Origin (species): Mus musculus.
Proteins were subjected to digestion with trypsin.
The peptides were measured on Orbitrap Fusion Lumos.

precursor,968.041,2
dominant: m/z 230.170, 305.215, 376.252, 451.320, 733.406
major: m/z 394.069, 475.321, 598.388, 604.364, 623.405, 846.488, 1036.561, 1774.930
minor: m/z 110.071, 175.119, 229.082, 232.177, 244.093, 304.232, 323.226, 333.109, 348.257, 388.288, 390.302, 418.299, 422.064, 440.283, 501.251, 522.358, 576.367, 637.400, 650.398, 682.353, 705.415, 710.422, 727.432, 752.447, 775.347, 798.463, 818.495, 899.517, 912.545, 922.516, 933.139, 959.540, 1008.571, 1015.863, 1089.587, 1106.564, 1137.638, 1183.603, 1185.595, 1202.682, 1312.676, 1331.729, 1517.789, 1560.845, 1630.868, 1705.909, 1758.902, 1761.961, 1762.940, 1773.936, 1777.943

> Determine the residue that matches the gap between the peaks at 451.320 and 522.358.
They sit 71.038 apart, and that matches alanine (A) (residue mass 71.037).

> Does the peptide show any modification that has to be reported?
Yes, a TMTpro tag on the N-terminus, oxidation to kynurenine on W6 and a TMTpro tag on K11.

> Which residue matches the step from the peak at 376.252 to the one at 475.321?
Gap 99.069: valine (V), residue mass 99.068.

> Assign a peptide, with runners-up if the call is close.
(+304.21)-AVEEIW(+3.99)FETAK(+304.21), probability 0.90

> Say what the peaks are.
451.32	y1
522.36	y2
623.41	y3
752.45	y4
899.52	y5
1089.59	y6
1202.68	y7
1331.73	y8
376.25	b1
475.32	b2
604.36	b3
733.41	b4
846.49	b5
1036.56	b6
1312.68	b8
348.26	a1
576.37	a3
705.42	a4
818.50	a5
1008.57	a6
305.22	intact tag